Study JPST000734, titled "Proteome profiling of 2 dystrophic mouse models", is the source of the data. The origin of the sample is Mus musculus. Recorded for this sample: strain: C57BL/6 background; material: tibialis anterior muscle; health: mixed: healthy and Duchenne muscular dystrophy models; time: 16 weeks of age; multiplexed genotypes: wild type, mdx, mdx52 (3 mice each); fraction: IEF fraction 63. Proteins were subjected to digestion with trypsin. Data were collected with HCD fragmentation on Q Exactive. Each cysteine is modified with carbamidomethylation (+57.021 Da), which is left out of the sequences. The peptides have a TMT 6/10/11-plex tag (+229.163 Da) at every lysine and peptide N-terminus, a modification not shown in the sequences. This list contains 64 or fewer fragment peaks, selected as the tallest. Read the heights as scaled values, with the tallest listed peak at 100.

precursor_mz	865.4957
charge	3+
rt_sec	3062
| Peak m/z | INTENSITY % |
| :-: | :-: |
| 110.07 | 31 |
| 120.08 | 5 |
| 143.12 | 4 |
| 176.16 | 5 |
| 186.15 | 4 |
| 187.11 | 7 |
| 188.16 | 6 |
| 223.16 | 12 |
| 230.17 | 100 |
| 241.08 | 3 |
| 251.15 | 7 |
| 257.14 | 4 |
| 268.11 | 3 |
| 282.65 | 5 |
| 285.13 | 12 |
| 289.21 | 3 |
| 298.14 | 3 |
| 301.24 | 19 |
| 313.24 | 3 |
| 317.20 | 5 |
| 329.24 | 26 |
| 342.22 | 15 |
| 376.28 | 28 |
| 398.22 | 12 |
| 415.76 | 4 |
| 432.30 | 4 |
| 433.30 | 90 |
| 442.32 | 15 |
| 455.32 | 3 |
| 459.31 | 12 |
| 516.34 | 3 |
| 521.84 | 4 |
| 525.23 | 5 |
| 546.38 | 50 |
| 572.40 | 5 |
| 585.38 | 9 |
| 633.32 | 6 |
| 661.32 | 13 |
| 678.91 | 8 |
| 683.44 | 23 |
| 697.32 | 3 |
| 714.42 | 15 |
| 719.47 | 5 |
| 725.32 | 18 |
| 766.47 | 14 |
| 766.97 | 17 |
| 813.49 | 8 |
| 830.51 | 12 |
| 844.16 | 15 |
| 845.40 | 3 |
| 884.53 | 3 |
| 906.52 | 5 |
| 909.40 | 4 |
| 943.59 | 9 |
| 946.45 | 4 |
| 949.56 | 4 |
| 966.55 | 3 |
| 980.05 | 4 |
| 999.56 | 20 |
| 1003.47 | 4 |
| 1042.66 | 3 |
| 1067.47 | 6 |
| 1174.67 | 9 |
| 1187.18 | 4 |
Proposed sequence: VLE(me)EVADKPQTEFLM(ox)K, 85%
Modifications: methylation on E3 and oxidation on M15
Theoretical neutral mass: 2593.4646 Da
Precursor mass error: +0.3 ppm
Intensity explained: 41%
From protein: Tripartite motif-containing protein 72 (Trim72, Q1XH17)
Taxon: Mus musculus
Observed mass: 2593.465 Da
Annotation:
imm(F) 120.08
cleaved tag 230.17
a1 301.24
b1 329.24
y1 376.28
b2 442.32
y2-CH4SO 459.31
y3-CH4SO 572.40
b3 585.38
b8²⁺ 678.91
b4 714.42
y4-CH4SO 719.47
b5 813.49
precursor-CH4SO³⁺ 844.16
b6 884.53
b12²⁺ 906.52
y6-CH4SO 949.56
b13²⁺ 980.05
b7 999.56
y8-CH4SO 1174.67